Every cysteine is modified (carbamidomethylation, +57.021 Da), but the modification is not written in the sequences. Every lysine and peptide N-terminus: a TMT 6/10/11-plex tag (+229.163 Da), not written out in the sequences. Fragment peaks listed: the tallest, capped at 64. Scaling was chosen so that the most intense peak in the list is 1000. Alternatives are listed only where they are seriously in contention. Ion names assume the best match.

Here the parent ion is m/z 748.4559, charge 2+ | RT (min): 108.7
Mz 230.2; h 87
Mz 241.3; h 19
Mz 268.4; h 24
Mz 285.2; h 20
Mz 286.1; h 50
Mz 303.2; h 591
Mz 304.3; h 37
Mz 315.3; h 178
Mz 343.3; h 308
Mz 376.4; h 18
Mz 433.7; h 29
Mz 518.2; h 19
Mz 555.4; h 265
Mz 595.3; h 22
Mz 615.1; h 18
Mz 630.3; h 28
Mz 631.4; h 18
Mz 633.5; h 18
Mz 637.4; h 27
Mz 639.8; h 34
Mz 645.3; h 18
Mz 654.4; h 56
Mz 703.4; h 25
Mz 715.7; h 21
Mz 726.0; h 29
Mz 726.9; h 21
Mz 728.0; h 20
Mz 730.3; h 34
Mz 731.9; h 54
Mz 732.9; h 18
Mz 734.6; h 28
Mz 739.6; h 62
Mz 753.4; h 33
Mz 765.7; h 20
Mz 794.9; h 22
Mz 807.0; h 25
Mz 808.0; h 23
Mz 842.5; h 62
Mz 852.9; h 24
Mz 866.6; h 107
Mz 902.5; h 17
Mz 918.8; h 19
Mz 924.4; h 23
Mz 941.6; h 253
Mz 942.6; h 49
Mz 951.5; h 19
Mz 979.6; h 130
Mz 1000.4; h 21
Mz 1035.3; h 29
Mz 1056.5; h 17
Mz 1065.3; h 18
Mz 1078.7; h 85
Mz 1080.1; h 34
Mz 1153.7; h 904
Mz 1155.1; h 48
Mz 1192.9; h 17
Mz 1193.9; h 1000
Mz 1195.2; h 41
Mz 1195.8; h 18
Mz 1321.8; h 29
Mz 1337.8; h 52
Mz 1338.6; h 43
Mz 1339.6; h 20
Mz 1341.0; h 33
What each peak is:
  303.2 y2 +QR
  630.3 y5 +LVD
  842.5 y7 +VI
  941.6 y8 +V
  1153.7 y10 +PD
  343.3 b1 +L
  555.4 b3 +PD
  654.4 b4 +V
  753.4 b5 +V
  866.6 b6 +I
  979.6 b7 +L
  1078.7 b8 +V
  1193.9 b9 +D
  1321.8 b10 +Q
  285.2 y2-H2O
  286.1 y2-NH3
  637.4 b4-NH3
  315.3 a1
  739.6 precursor-H2O^2+
  942.6 y8 13C
Best match: LPDVVILVDQR 0.99
PTMs: only the fixed ones
Theoretical neutral mass: 1494.8973 Da
Precursor mass error: -0.0 ppm
Bond coverage: 9 of 10
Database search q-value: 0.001
Measured neutral mass: 1494.897 Da
Order taken from the database: P2-D3

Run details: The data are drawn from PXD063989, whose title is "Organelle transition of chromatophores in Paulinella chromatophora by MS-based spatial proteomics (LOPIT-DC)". Species sampled: Paulinella chromatophora. The protein sample was treated with trypsin for digestion. The mass spectrometer used was Orbitrap Fusion Lumos, with CID as the fragmentation method. Low-resolution MS/MS; allow 0.5 m/z on fragment masses.